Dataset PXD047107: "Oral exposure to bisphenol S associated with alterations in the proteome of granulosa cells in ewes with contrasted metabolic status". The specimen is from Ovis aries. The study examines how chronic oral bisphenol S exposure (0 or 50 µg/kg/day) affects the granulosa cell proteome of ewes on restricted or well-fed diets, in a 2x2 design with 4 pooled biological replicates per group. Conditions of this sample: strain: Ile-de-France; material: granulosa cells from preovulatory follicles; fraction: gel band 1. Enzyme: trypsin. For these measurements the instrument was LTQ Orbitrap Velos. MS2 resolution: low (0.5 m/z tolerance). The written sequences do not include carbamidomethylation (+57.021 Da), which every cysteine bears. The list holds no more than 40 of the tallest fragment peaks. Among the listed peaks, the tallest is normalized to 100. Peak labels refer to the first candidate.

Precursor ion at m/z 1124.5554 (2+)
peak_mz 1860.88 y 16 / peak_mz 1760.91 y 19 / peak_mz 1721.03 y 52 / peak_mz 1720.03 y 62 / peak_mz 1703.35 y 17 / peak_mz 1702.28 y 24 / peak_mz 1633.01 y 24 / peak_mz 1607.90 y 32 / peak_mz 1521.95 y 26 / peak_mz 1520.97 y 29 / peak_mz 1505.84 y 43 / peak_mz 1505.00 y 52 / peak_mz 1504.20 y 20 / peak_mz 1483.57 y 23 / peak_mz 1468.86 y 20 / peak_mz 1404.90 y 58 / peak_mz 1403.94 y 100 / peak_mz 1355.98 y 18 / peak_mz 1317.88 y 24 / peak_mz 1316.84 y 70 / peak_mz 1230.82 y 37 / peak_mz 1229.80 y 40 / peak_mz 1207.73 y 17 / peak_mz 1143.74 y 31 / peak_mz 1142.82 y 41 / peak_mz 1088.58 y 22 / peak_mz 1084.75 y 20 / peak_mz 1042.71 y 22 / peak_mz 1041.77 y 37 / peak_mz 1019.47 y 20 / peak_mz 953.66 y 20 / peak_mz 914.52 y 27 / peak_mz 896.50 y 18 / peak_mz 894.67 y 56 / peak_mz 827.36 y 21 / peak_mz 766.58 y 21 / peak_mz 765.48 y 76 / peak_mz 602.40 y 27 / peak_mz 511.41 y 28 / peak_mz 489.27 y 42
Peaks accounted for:
b5-H2O 511.41
y5 602.40
y6 765.48
y6 isotope 766.58
y7 894.67
b9-H2O 914.52
y17++ 953.66
y8 1041.77
y8 isotope 1042.71
b11-H2O 1088.58
y9 1142.82
y9 isotope 1143.74
b12 1207.73
y10 1229.80
y10 isotope 1230.82
y11 1316.84
y11 isotope 1317.88
y12 1403.94
y12 isotope 1404.90
y13 1505.00
y13 isotope 1505.84
y14 1633.01
y15 1720.03
y15 isotope 1721.03
b17 1860.88
Ranked matches:
#1 NVESVSQTSSSTFEYITQLK - 99%
PTMs: none; Calculated monoisotopic mass: 2247.0907 Da; Intensity explained: 74%; Bonds covered: 13 of 19; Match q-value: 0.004; Termini: one end was not made by the enzyme